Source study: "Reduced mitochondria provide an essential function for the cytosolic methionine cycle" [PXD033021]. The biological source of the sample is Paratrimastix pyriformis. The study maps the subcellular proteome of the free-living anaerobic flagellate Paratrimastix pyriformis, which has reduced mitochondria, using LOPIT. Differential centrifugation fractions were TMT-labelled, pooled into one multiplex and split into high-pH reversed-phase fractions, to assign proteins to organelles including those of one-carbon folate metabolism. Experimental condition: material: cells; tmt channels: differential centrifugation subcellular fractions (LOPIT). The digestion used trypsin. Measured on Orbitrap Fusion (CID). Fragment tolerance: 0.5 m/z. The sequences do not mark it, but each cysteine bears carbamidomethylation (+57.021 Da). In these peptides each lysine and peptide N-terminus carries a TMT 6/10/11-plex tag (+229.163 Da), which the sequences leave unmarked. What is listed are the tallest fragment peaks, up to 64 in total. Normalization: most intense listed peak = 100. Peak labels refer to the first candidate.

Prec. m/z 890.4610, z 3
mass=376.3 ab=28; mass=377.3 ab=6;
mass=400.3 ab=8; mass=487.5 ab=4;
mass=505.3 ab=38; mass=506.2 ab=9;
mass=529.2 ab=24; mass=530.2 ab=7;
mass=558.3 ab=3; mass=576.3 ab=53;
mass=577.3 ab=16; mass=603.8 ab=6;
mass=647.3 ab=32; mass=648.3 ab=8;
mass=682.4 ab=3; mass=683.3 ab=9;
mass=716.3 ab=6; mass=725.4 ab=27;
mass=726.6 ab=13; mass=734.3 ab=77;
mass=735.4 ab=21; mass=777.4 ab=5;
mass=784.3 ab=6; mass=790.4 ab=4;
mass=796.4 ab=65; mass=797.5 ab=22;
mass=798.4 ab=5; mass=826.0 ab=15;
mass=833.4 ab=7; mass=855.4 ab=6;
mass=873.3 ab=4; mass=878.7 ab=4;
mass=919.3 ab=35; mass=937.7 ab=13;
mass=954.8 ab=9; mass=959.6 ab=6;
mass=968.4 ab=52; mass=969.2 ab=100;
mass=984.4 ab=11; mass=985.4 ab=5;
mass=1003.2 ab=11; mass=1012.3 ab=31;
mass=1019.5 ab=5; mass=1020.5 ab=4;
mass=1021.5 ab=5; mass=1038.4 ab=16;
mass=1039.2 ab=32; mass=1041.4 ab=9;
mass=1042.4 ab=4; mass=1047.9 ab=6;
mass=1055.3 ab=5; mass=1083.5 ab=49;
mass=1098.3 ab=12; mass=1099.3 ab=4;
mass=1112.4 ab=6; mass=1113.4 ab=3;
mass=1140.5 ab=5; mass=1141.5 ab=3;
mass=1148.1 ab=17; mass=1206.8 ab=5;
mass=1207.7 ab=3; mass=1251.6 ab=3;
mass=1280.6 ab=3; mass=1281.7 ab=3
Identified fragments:
376.3	y1
505.3	y2
576.3	y3
647.3	y4
734.3	y5
833.4	y6
1019.5	y8
937.7	y16++
400.3	b2
529.2	b3
725.4	b5
796.4	b6
1021.5	b8
1206.8	b10
790.4	b13++
826.0	b14++
919.3	b16++
968.4	b17++
1012.3	b18++
1083.5	b20++
558.3	y3-H2O
716.3	y5-H2O
1003.2	b18-H2O++
1038.4	b19-H2O++
377.3	y1 13C
506.2	y2 13C
530.2	b3 13C
577.3	y3 13C
648.3	y4 13C
726.6	b5 13C
735.4	y5 13C
797.5	b6 13C
1020.5	y8 13C
1207.7	b10 13C
Candidate: AVEPVAPQNADEEAEGVSAAEK
Chance of being right: 99%
Molecular formula: C108[13C]8H187N27[15N]2O42 | Matched intensity: 71% | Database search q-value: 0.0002 | Taxon: Paratrimastix pyriformis | Precursor neutral mass: 2668.361 Da